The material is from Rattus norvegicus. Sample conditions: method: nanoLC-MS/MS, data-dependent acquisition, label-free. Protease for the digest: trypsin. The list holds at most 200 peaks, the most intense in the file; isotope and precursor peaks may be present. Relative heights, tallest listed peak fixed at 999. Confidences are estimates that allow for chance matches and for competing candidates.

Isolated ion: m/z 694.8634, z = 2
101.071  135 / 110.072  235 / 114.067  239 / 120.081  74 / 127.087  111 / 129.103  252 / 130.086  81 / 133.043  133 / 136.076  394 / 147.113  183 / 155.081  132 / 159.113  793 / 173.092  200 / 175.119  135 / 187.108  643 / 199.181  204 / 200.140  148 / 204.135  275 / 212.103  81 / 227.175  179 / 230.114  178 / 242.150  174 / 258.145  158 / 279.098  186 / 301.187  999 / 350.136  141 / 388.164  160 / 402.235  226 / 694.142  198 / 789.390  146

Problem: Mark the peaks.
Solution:
147.113 → y1 +K
204.135 → y2 +G
301.187 → y3 +P
402.235 → y4 +T
789.390 → y7 +C[Carbamidomethyl]NI
187.108 → b2 +SV
258.145 → b3 +A
129.103 → y1-H2O
130.086 → y1-NH3
159.113 → a2
127.087 → int PG-CO
155.081 → int PG
173.092 → int AT
212.103 → int TQ-H2O
230.114 → int TQ
242.150 → int QI
388.164 → int IC[Carbamidomethyl]N
101.071 → Q immonium
133.043 → C(cam) immonium

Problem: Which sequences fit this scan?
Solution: {"SVATQIC[Carbamidomethyl]NITPGK": "secure"}

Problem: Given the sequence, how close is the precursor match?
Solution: The m/z calculates to 694.8638, so the error is -0.5 ppm.

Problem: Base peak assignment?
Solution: The ion y3 gives the peak at m/z 301.187; it corresponds to the last 3 residues (PGK), charge 1+.

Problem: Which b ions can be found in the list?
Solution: b2 and b3.

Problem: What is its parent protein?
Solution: T-kininogen 1 (Map1, P01048), residues 119 to 131; the same sequence is also encoded elsewhere (other genes: 4).